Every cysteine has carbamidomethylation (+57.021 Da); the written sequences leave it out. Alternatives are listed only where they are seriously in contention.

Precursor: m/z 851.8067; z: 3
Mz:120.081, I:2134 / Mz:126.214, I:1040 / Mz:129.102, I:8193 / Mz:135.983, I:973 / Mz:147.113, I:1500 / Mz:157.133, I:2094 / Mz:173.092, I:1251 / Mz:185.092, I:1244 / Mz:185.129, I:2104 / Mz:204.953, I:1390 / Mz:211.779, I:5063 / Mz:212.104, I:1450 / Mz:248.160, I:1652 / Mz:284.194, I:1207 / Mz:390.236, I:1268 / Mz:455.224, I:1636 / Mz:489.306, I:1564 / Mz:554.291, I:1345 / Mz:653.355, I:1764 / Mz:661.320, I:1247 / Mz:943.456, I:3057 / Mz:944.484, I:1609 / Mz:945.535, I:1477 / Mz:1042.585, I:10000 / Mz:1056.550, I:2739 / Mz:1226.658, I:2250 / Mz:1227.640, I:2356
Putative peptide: KFVGDNPNAIVAIATPSAQAVVAATK, 0.90
Monoisotopic mass: 2552.3962 Da; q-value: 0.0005; Protein match: ABC transporter substrate-binding protein (H16_A1399, Q0KBT6); Taxon: Cupriavidus necator
Ion assignments: y11 (1042.585), y1-H2O (129.102), b9 (943.456), b10 (1056.550), b12 (1226.658), imm F (120.081), AI internal (185.129), AI-CO internal (157.133), y2 (248.160), PSAQA internal (455.224), y5 (489.306), y1 (147.113), y10 (945.535), NP internal (212.104), PSAQAV internal (554.291), y4 (390.236), AT internal (173.092), b6 (661.320), PS internal (185.092)

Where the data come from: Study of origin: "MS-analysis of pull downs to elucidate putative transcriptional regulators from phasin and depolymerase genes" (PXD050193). Sample source (organism): Cupriavidus necator H16. Proteins were subjected to digestion with trypsin. MS instrument: Q Exactive HF. Fragments with a clear isotope pattern were recalculated as singly charged ions.